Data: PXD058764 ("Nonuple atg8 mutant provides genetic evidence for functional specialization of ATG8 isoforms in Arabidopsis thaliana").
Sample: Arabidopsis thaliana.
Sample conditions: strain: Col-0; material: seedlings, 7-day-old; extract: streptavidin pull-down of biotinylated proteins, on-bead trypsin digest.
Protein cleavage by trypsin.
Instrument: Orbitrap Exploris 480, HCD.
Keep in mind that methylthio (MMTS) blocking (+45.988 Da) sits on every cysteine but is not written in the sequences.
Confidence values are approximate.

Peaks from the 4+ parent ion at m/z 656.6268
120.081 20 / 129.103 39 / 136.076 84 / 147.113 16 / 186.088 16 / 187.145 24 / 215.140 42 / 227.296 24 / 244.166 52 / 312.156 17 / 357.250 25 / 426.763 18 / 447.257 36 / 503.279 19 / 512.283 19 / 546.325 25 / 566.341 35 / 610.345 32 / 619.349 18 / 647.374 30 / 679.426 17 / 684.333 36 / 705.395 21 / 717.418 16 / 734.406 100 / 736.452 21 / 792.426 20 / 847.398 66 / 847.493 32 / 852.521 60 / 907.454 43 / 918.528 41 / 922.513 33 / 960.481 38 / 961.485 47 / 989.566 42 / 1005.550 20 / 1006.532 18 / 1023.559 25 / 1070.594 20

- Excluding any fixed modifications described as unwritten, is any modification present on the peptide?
  No modifications to list.

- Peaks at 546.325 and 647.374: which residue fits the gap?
  The difference is 101.049, which corresponds to threonine (T), residue mass 101.048.

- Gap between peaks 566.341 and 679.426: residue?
  The interval measures 113.085 and matches leucine or isoleucine (L/I), residue mass 113.084.

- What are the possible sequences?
  RPVVNLGGETLTIGQVAAISTVGGSVK
How sure: 99%

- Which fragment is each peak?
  [(129.103, "y1-H2O"), (147.113, "y1"), (186.088, "GQ internal"), (187.145, "TL-CO internal"), (215.140, "TL internal"), (447.257, "y5"), (503.279, "b10-H2O++"), (512.283, "b10++"), (546.325, "y6"), (566.341, "b5"), (610.345, "b12-H2O++"), (619.349, "b12++"), (647.374, "y7"), (679.426, "b6"), (734.406, "y8"), (736.452, "b7"), (847.493, "y9"), (918.528, "y10"), (922.513, "b9"), (989.566, "y11"), (1005.550, "b10-H2O"), (1006.532, "b10-NH3"), (1023.559, "b10")]

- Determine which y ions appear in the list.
  y1, y5, y6, y7, y8, y9, y10 and y11.

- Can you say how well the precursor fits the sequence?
  Theory gives m/z 656.6249; the error is then +2.9 ppm.

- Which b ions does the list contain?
  b5, b6, b7, b9, b10 and b12.